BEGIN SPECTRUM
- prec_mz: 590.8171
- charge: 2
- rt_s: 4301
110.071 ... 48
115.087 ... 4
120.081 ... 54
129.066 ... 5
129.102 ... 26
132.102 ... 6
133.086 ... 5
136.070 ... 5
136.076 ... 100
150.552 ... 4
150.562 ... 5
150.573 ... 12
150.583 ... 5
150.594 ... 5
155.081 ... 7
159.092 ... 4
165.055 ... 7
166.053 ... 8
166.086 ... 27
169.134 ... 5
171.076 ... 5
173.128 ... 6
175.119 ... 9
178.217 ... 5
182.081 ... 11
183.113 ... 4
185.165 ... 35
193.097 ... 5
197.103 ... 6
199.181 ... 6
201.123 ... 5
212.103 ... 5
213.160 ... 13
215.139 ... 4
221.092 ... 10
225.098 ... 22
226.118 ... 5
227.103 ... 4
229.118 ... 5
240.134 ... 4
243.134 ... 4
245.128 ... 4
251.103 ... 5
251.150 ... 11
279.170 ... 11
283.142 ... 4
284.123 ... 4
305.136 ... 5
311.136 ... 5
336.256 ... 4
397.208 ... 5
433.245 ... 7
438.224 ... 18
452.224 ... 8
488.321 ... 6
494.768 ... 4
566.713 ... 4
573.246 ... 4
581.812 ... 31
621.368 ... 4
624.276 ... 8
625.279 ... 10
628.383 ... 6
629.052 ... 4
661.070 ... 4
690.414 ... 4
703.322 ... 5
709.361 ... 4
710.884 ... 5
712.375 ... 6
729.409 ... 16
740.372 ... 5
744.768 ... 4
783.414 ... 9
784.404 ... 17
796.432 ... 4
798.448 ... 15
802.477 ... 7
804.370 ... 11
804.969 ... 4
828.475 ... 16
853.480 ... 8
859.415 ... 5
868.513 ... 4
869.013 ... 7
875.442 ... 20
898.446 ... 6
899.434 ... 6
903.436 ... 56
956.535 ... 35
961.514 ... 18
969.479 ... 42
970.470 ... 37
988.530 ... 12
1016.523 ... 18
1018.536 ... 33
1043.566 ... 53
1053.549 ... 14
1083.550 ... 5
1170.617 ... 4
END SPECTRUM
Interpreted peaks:
  175.119 y1 +R
  729.409 y5
  828.475 y6 +V
  956.535 y7 +Q
  1043.566 y8 +S
  225.098 b2 +HS
  452.224 b4 +QV
  712.375 b6 +FL
  197.103 a2
  581.812 p-H2O++
  110.071 imm(H)
  120.081 imm(F)
Potential peptides: {"HSQVFLFFR": "high"}
PTMs: none
Formula: C58H81N15O12
Share of listed intensity explained: 25%
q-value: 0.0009
Protein's organism: Homo sapiens
Order not shown by the fragments: F5-L6

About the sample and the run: Material from Homo sapiens was analysed. The sample: extract: HLA-I bound peptides (immunoprecipitation). No protease step here; the peptides were measured undigested. How were the spectra acquired? On Orbitrap Fusion Lumos, using HCD.